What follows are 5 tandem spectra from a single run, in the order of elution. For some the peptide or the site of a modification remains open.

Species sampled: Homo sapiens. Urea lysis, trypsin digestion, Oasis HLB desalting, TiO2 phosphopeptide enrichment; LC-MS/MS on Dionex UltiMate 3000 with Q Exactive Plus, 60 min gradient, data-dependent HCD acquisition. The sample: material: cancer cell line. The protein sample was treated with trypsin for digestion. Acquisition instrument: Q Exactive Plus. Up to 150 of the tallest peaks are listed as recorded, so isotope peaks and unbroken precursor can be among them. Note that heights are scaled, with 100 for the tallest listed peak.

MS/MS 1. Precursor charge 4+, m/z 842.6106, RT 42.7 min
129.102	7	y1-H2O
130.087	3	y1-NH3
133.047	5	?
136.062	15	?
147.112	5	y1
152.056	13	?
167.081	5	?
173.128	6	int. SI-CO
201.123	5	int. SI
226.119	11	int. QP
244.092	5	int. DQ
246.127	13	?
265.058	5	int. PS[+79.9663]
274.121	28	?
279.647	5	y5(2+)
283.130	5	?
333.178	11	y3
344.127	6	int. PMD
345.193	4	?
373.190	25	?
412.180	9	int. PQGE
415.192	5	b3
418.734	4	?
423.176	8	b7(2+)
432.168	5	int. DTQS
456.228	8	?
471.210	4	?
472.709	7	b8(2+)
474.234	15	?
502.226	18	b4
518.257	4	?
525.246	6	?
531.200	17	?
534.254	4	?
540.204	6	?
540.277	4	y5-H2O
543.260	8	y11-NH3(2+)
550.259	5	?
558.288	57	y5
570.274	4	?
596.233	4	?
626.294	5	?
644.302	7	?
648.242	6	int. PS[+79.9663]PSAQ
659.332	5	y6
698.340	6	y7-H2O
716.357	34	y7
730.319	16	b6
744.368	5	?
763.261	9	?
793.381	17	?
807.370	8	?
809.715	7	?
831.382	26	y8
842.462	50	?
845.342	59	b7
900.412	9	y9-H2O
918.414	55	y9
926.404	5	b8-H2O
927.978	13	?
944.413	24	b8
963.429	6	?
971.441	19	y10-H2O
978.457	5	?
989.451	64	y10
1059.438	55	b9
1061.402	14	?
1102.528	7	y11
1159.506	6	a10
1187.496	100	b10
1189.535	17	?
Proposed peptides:
1. REESPMDVDQPS[+79.9663]PSAQDTQSIASDGTPQGEK (confidence 60%)
2. REESPMDVDQPSPSAQDTQS[+79.9663]IASDGTPQGEK (confidence 15%)
3. REESPMDVDQPSPS[+79.9663]AQDTQSIASDGTPQGEK (confidence 10%)
4. REESPMDVDQPSPSAQDT[+79.9663]QSIASDGTPQGEK (confidence 10%)
The site of the modification is ambiguous.

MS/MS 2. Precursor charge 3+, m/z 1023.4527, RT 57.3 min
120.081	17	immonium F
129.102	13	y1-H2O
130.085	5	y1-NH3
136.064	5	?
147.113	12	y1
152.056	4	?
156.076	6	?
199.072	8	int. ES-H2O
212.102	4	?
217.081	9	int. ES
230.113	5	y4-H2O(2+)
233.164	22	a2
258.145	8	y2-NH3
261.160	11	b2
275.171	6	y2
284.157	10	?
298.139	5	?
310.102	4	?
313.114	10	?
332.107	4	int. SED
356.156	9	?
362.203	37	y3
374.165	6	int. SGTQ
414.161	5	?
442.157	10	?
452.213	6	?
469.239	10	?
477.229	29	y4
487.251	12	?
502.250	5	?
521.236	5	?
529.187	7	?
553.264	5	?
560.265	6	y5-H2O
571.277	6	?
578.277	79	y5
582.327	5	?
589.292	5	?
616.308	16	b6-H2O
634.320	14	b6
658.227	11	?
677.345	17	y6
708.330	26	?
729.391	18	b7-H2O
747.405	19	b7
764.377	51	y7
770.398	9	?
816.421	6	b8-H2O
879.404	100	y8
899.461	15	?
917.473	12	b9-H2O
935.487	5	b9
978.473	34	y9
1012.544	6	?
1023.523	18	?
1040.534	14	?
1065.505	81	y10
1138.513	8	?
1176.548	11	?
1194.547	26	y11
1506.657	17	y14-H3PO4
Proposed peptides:
1. LFSGTQISTIAESEDS[+79.9663]QESVDSVTDSQK (confidence 65%)
2. LFSGTQISTIAES[+79.9663]EDSQESVDSVTDSQK (confidence 30%)
The site of the modification is ambiguous.

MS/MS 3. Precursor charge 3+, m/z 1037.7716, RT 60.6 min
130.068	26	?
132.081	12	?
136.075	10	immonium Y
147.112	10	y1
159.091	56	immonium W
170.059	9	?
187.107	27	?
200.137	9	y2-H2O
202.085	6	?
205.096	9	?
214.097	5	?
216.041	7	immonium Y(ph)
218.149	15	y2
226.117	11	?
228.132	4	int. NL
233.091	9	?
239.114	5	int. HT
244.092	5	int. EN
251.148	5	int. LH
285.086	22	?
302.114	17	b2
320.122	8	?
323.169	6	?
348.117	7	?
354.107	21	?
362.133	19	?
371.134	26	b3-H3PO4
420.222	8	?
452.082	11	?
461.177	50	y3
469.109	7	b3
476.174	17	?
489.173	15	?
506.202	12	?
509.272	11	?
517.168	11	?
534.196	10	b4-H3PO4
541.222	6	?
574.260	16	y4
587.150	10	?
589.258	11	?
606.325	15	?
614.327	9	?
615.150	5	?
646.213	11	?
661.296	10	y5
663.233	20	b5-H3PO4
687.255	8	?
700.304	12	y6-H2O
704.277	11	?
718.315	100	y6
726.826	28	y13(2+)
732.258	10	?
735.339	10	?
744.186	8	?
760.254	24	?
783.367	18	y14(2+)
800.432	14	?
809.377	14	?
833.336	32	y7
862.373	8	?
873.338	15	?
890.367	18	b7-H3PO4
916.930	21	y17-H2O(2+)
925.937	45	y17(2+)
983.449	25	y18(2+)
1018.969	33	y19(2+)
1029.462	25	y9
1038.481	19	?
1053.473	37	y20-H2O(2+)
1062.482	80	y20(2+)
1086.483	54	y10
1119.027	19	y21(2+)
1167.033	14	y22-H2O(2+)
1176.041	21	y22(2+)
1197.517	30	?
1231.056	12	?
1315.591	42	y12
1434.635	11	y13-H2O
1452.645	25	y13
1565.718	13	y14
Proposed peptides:
1. WDS[+79.9663]YENLSADGEVLHTQGPVDGSLY[+79.9663]AK (confidence 99%)
Calculated monoisotopic mass: 3110.2948 Da
Residues the ladder does not order: W1-D2, Y4-E5, G11-V13, T16-Q17, P19-V20

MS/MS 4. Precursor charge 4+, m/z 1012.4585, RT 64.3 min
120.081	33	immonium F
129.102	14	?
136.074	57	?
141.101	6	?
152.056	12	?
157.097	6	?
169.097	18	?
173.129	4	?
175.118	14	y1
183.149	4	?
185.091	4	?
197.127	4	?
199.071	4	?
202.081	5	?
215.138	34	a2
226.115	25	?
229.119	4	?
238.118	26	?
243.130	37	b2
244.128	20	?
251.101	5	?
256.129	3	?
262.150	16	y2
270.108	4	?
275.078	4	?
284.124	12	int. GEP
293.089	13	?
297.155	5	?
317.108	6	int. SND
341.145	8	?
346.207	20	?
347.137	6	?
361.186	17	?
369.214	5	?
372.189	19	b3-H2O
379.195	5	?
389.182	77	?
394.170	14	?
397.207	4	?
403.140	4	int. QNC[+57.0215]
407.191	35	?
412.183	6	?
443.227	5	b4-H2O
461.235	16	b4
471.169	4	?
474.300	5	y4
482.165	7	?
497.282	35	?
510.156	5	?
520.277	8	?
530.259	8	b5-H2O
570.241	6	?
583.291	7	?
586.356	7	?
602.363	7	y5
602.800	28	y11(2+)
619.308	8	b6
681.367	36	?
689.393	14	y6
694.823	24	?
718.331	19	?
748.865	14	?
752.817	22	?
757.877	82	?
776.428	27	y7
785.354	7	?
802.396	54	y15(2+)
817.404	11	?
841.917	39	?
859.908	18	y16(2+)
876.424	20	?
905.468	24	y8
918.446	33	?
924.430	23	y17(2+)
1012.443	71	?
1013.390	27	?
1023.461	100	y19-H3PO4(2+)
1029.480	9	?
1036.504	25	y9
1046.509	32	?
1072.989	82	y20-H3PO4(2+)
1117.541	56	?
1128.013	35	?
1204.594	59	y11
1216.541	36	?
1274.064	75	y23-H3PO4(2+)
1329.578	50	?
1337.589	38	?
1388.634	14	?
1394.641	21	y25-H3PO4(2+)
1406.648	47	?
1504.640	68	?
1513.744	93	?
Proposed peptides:
1. ELFASALSNDLLQNC[+57.0215]QVS[+79.9663]EEDGRGEPAMESSQIVSR (confidence 99%)
Calculated monoisotopic mass: 4045.8035 Da
Residues the ladder does not order: E1-L2, F3-A4, S5-A6, L7-E19, G22-E25, P26-A27, I33-V34

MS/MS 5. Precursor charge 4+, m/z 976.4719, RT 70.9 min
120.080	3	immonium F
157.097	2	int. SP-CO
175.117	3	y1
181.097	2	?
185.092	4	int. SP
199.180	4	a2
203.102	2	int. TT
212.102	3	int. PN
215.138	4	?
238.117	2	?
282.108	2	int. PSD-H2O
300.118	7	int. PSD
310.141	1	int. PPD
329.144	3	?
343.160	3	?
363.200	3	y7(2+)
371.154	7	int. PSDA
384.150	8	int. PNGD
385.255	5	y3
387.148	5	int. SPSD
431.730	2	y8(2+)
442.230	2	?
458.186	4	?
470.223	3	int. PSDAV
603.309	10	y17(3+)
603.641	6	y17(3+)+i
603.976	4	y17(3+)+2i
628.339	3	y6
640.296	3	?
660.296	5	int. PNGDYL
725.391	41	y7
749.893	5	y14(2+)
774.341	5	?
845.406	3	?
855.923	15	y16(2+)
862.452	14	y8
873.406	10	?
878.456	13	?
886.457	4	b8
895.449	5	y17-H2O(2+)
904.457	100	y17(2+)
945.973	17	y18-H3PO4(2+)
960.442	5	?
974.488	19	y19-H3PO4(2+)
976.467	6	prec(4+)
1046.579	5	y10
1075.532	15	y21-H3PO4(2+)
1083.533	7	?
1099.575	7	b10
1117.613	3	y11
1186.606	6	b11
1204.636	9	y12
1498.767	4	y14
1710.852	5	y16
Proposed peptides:
1. LLPNGDYLNVSPSDAVTTGT[+79.9663]PPDFFSAALHPGGEPLR (confidence 90%)
Calculated monoisotopic mass: 3901.8564 Da
Residues the ladder does not order: L1-L8, N9-V10, P12-T20, P22-D23, A28-L29, G32-E34, P35-L36